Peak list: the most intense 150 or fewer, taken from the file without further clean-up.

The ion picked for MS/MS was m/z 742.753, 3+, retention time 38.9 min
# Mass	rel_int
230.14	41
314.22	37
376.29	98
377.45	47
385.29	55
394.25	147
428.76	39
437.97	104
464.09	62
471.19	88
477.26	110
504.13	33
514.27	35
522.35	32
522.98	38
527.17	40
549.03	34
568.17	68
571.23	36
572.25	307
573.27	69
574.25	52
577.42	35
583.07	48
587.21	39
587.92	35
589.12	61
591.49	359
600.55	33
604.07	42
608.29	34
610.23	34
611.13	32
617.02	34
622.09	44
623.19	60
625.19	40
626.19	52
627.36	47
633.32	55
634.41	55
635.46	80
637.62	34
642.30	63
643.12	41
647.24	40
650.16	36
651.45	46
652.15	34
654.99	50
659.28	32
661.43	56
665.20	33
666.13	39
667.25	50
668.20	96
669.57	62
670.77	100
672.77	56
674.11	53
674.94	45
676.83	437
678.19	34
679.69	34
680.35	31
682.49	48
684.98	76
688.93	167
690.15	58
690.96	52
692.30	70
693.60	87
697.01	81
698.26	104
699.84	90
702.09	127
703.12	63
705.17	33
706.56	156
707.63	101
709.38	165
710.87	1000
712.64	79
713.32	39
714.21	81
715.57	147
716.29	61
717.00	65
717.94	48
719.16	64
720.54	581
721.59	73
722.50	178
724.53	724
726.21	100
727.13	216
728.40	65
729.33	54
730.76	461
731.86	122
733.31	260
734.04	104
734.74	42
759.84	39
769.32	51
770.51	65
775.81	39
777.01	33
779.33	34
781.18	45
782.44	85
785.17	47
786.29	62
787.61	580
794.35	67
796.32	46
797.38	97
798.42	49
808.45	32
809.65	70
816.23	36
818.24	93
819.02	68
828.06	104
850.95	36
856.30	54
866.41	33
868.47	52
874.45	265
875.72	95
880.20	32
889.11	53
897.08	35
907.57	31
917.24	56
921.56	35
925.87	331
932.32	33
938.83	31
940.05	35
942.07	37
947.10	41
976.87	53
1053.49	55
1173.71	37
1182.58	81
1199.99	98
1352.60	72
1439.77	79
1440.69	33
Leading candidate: (+229.16)-QITPQQQEK(+42.01)SPVNTK(+229.16), probability 0.99
Theoretical neutral mass: 2225.2421 Da | Matched intensity: 32% | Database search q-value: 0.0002 | Taxon: Homo sapiens | Order not shown by the fragments: Q1-I2, P11-V12
Labelled peaks: 376.29 is y1, 477.26 is y2, 591.49 is y3, 787.61 is y5, 394.25 is y5++, 874.45 is y6, 437.97 is y6++, 1173.71 is y8, 715.57 is y10++, 828.06 is y12++, 471.19 is b2, 572.25 is b3, 669.57 is b4, 797.38 is b5, 1182.58 is b8, 676.83 is b9++, 1439.77 is b10, 720.54 is b10++, 875.72 is b13++, 925.87 is b14++, 706.56 is y10-H2O++, 573.27 is b3 13C, 798.42 is b5 13C, 1440.69 is b10 13C

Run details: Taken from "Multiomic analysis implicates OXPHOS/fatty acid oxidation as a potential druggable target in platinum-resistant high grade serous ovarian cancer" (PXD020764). The specimen is from Homo sapiens. Sample conditions: material: cells; health: high grade serous ovarian cancer; extract: acetyl-lysine peptide enrichment (acetylome); multiplexed conditions: cell line pairs (platinum-sensitive and resistant), carboplatin 8 h, 24 h or vehicle, plus bridge channel. The digest was prepared with trypsin. Spectra were recorded on Orbitrap Fusion using CID fragmentation. Fragments were measured at unit resolution, so match them within 0.5 m/z.